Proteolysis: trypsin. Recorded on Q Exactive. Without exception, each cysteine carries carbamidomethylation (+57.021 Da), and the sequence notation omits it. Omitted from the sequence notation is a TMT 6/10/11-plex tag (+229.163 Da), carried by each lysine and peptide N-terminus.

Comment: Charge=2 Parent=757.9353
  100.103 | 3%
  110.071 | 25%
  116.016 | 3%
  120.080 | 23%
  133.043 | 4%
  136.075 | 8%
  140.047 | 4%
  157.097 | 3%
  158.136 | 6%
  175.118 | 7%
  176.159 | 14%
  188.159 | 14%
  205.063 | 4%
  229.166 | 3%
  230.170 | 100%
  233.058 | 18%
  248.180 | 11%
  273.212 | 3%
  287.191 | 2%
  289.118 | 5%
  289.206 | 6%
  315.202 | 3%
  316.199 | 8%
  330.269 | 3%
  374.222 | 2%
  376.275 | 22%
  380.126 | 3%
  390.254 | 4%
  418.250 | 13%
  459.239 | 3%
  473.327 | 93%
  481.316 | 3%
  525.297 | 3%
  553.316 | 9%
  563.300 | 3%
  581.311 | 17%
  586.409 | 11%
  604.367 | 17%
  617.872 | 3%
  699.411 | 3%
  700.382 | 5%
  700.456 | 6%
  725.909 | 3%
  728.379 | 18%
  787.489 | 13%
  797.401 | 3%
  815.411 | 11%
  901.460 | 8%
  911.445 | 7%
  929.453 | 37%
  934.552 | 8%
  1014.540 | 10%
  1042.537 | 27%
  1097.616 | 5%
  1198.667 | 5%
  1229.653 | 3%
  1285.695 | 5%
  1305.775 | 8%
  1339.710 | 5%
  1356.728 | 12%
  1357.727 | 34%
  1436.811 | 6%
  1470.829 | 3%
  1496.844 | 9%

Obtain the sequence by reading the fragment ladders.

The 2+ precursor at m/z 757.9353 corresponds to a neutral mass of 1513.856 Da.

With water plus a proton (19.018) as the starting point, the y ladder from the C-terminus reads:
y1 376.275: +357.257 = K(+229.16)
y2 473.327: +97.052 = P
y3 586.409: +113.082 = L/I
y4 700.456: +114.047 = N
y5 787.489: +87.033 = S
y6 934.552: +147.063 = F
y7 1097.616: +163.064 = Y
y8 1198.667: +101.051 = T
Delta (MH+ - last y): 316.20 = S with the terminal +229.16

We read the b series from the N-terminus, starting from a proton (1.007):
b2 418.250: +417.243 = maybe G + M, or S + T, after taking off the terminal +229.16; order not shown
b3 581.311: +163.061 = Y
b4 728.379: +147.068 = F
b5 815.411: +87.032 = S
b6 929.453: +114.042 = N
b7 1042.537: +113.084 = L/I
Interval from the last b ion to the full peptide (MH+ less H2O): 454.32 = maybe K(+229.16) + P; order not shown

matched_peptide = STYFSNLPK; calculated_mass = 1513.855 Da. Telling L from I takes more than these masses.

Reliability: confident, 99%
Ion assignments: 120.080 F immonium, 136.075 Y immonium, 230.170 cleaved tag, 289.206 a1, 376.275 y1, 390.254 a2, 418.250 b2, 473.327 y2, 553.316 a3, 563.300 b3-H2O, 581.311 b3, 586.409 y3, 700.382 a4, 700.456 y4, 728.379 b4, 787.489 y5, 797.401 b5-H2O, 815.411 b5, 901.460 a6, 911.445 b6-H2O, 929.453 b6, 934.552 y6, 1014.540 a7, 1042.537 b7, 1097.616 y7, 1198.667 y8